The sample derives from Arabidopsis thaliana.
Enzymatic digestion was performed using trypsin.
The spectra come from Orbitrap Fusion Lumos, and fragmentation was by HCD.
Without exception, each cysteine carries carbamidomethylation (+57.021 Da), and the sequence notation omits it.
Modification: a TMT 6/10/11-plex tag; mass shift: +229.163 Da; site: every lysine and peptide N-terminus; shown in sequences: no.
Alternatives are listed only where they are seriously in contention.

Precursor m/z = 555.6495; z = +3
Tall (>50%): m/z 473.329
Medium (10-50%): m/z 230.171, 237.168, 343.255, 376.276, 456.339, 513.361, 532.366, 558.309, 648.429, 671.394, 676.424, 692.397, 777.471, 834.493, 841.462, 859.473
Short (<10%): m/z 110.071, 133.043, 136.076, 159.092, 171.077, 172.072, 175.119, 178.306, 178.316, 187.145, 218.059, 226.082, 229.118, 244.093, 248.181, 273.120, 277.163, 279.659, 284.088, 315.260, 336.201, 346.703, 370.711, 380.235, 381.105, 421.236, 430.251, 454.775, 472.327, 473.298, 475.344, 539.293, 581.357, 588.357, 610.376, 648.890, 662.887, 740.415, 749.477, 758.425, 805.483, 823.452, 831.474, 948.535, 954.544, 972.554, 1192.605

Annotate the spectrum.
* 376.276 = y1 +K
* 473.329 = y2 +P
* 237.168 = y2++
* 588.357 = y3 +D
* 343.255 = b1 +L
* 456.339 = b2 +I
* 513.361 = b3 +G
* 676.424 = b4 +Y
* 777.471 = b5 +T
* 834.493 = b6 +G
* 948.535 = b7 +N
* 1192.605 = b9 +ED
* 315.260 = a1
* 648.429 = a4
* 749.477 = a5
* 172.072 = internal GN
* 226.082 = internal NE-H2O
* 244.093 = internal NE
* 273.120 = internal TGN
* 136.076 = imm Y
* 230.171 = cleaved tag

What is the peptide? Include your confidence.
LIGYTGNEDPK
P(correct): 99%
Looks chimeric with: AEQLSTICGVK/3 at m/z 555.32, with b2 430.251, y2 475.344, y3 532.366, b3 558.309, b4 671.394, y4 692.397, b5 758.425, y5 805.483, b6 859.473, b7 972.554